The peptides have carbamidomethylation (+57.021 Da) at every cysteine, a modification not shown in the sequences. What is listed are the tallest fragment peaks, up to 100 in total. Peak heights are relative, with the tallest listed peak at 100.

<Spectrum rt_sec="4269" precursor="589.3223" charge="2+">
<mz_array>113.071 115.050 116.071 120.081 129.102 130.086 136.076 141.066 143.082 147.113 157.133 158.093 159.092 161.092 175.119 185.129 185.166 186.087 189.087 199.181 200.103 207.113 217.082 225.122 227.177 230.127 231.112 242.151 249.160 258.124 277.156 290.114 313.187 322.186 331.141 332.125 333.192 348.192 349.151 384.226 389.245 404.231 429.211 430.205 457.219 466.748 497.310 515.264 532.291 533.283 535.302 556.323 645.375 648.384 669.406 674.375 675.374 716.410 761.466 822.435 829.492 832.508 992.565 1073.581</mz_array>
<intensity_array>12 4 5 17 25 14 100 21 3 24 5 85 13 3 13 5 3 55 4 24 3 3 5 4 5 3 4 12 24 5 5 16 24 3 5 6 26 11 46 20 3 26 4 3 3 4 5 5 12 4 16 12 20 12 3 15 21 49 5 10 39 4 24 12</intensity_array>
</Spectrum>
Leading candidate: NAYIALQAWK, 0.99
Precursor mass error: +0.8 ppm | Explained intensity: 71% | Backbone bonds with an ion: 8 of 9 | Neutral mass: 1176.630 Da
Labelled peaks: immonium Y 136.076; a2 158.093; b2 186.087; y6 716.410; b3 349.151; y7 829.492; y3 404.231; y2 333.192; y1-H2O 129.102; int. ALQ 313.187; y1 147.113; y8 992.565; int. YI-CO 249.160; int. ALQA 384.226; y5 645.375; y1-NH3 130.086; immonium W 159.092; y4 532.291; int. LQ 242.151; int. AYI 348.192; b3-NH3 332.125; int. AW 258.124; int. IA-CO 157.133; int. IA 185.129; b5-H2O 515.264; int. YI 277.156; b3-H2O 331.141; int. QA 200.103; int. AW-CO 230.127

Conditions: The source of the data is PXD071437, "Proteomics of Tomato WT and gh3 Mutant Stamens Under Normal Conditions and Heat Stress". Sample species: Solanum lycopersicum. Conditions of this sample: strain: Micro-Tom; material: stamens from 10 mm floral buds. The digestion used trypsin. Acquired on Q Exactive.